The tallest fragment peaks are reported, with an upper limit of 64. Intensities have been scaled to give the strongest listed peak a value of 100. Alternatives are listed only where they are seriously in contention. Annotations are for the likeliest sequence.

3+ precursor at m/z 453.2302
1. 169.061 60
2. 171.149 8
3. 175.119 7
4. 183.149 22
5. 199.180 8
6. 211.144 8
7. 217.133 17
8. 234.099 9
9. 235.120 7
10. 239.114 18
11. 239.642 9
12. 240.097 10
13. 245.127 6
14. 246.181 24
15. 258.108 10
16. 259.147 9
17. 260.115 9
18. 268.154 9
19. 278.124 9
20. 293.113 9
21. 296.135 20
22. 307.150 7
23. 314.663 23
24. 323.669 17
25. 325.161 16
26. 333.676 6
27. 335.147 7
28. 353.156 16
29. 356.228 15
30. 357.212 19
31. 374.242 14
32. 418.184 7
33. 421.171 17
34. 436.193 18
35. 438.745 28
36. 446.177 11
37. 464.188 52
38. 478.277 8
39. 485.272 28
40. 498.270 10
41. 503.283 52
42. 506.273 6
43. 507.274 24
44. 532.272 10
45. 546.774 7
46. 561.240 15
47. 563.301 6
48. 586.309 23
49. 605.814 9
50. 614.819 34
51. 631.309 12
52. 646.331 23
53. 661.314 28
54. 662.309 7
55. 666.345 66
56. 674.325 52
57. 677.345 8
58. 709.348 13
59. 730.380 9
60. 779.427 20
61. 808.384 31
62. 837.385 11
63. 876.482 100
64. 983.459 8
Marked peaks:
246.181,y2
374.242,y3
503.283,y4
666.345,y5
333.676,y5^2
779.427,y6
876.482,y7
438.745,y7^2
507.274,y8^2
586.309,y10^2
614.819,y11^2
356.228,y3-H2O
357.212,y3-NH3
485.272,y4-H2O
325.161,y5-NH3^2
498.270,y8-H2O^2
605.814,y11-H2O^2
169.061,b2-H2O
464.188,b5-H2O
561.240,b6-H2O
674.325,b7-H2O
837.385,b8-H2O
183.149,internal-PL-CO
211.144,internal-PL
235.120,internal-HP
239.114,internal-TH
240.097,internal-EQ-H2O
258.108,internal-EQ
278.124,internal-GTH-H2O
293.113,internal-YE
296.135,internal-GTH
353.156,internal-GGTH
421.171,internal-YEQ
631.309,internal-PLYEQ
730.380,internal-PLYEQV
Top hit: EGGTHPLYEQVK
Posterior probability: 99%
Formula: C60H92N16O20; Mass error: +1.0 ppm; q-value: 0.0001; Protein: Cysteine--tRNA ligase (cysS, O67163); Residues: 339-350; Species: Aquifex aeolicus

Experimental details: Sampled organism(s): Aquifex aeolicus. The proteins were cleaved with trypsin. Which instrument and fragmentation? Q Exactive and HCD.